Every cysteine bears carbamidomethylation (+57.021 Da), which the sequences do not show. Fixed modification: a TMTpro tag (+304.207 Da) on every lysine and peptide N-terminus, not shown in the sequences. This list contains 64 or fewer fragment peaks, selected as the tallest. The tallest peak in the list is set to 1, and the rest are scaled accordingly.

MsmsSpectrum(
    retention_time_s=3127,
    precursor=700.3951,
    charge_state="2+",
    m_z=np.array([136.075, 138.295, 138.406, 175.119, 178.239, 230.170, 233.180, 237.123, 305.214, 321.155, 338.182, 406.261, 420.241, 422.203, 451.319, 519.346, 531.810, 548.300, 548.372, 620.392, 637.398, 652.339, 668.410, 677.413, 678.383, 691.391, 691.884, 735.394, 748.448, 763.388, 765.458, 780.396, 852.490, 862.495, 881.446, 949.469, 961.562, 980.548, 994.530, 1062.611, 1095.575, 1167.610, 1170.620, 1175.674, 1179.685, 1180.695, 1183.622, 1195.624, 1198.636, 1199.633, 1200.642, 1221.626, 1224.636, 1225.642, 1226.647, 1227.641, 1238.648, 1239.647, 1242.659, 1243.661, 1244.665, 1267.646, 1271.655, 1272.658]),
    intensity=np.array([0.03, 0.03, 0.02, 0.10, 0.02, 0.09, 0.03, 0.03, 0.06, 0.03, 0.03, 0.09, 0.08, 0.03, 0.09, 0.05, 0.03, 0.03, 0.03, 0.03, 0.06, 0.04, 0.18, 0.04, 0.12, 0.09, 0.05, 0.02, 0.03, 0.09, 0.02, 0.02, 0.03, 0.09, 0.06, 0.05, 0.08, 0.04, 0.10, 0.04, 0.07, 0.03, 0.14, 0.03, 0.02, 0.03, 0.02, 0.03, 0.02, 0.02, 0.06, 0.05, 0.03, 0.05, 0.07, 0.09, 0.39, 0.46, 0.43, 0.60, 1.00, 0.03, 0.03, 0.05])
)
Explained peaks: y1 +R 175.119; y2 +Y 338.182; y6 652.339; y7 +Q 780.396; y8 +T 881.446; y9 +L 994.530; b1 +T 406.261; b2 +L 519.346; b3 +T 620.392; b4 +Q 748.448; b6 +GG 862.495; b7 +V 961.562; b8 +T 1062.611; y2-NH3 321.155; y3-NH3 422.203; p-H2O^2 691.391; p-NH3^2 691.884; Imm-Y 136.075; cleaved tag 305.214
Proposed peptide: TLTQGGVTYR
Certainty: firm
Molecular formula: C55[13C]7H103N15[15N]2O19; Monoisotopic mass: 1398.7792 Da; Error: -2.5 ppm; Intensity explained: 18%; Cleavages seen: 8 of 9; Protein match: Four and a half LIM domains protein 3 (FHL3, Q13643); Precursor neutral mass: 1398.776 Da

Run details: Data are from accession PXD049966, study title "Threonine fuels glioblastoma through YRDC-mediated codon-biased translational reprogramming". Biological source: Homo sapiens. Recorded for this sample: strain: GSC456; material: glioblastoma stem cells; health: glioblastoma; fraction: 04. Digest: trypsin. Setup: Orbitrap Fusion Lumos, HCD.